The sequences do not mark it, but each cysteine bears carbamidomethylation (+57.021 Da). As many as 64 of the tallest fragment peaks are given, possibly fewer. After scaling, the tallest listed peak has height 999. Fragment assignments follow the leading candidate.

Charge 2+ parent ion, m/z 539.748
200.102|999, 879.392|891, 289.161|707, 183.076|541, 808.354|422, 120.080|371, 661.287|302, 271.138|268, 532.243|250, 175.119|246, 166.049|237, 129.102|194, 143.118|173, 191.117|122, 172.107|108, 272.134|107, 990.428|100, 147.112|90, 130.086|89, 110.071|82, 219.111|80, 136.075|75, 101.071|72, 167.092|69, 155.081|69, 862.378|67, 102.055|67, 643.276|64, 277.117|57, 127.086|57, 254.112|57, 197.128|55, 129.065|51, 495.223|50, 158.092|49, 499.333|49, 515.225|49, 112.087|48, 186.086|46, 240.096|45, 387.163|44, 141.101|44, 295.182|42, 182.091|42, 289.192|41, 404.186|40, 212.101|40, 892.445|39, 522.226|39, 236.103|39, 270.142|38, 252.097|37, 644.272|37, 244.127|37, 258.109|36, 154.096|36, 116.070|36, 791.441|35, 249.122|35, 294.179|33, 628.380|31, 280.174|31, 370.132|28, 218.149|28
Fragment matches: [(175.119, "y1"), (289.161, "y2"), (404.186, "y3"), (532.243, "y4"), (661.287, "y5"), (808.354, "y6"), (879.392, "y7"), (200.102, "b2"), (271.138, "b3"), (158.092, "y1-NH3"), (272.134, "y2-NH3"), (387.163, "y3-NH3"), (643.276, "y5-H2O"), (990.428, "y8-NH3"), (495.223, "y8-H2O^2"), (182.091, "b2-H2O"), (183.076, "b2-NH3"), (254.112, "b3-NH3"), (172.107, "a2"), (191.117, "int(AF-CO)"), (219.111, "int(AF)"), (240.096, "int(EQ-H2O)"), (249.122, "int(FE-CO)"), (258.109, "int(EQ)"), (277.117, "int(FE)"), (101.071, "immonium Q"), (102.055, "immonium E"), (112.087, "immonium R-NH3"), (120.080, "immonium F")]
Match: AQAFEQDNR
Est. probability: 99%
Modified residues: none; Chemical formula: C44H67N15O17; Share of listed intensity explained: 74%; Cleavages seen: 7 of 8; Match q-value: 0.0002

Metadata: Proteins were digested with trypsin. Mass spectrometer Q Exactive HF, fragmentation HCD.